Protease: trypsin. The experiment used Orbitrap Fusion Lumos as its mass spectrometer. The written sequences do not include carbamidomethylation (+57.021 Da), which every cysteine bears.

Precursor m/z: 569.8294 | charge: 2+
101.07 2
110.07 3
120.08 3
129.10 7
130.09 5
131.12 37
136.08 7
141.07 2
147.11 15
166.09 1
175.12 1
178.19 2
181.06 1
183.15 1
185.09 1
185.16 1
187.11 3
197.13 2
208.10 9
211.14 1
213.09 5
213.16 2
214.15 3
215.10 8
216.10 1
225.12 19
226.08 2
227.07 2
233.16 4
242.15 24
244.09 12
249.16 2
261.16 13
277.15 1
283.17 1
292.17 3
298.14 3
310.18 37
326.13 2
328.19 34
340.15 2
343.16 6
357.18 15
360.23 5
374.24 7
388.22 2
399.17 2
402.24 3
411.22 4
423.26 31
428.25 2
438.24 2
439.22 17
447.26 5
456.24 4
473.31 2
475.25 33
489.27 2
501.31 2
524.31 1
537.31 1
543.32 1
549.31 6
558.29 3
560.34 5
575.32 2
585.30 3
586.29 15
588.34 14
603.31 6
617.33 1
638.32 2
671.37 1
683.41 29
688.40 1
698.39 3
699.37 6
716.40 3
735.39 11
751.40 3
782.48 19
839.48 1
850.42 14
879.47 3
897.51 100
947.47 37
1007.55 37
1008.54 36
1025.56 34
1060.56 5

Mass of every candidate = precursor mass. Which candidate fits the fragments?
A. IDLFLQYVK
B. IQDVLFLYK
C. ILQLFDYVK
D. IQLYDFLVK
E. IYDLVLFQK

Candidate B.

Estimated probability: 98%
Explained peaks:
ion	m/z
Q immonium	101.07
F immonium	120.08
y1-H2O	129.10
y1-NH3	130.09
Y immonium	136.08
y1	147.11
internal VL-CO	185.16
internal DV-CO	187.11
internal VL	213.16
a2	214.15
internal DV	215.10
internal QD-CO	216.10
b2-NH3	225.12
internal LF-CO	233.16
b2	242.15
internal QD	244.09
internal LF	261.16
y4-NH3++	277.15
y2-H2O	292.17
y2	310.18
internal DVL	328.19
b3-NH3	340.15
internal QDV	343.16
b3	357.18
internal VLF	360.23
internal LFL	374.24
y3	423.26
a4	428.25
b4-H2O	438.24
b4-NH3	439.22
b4	456.24
internal VLFL	473.31
internal DVLF	475.25
internal LFLY	537.31
y5	683.41
a6	688.40
b6-H2O	698.39
b6-NH3	699.37
b6	716.40
y6	782.48
y7	897.51
y8-H2O	1007.55
y8-NH3	1008.54
y8	1025.56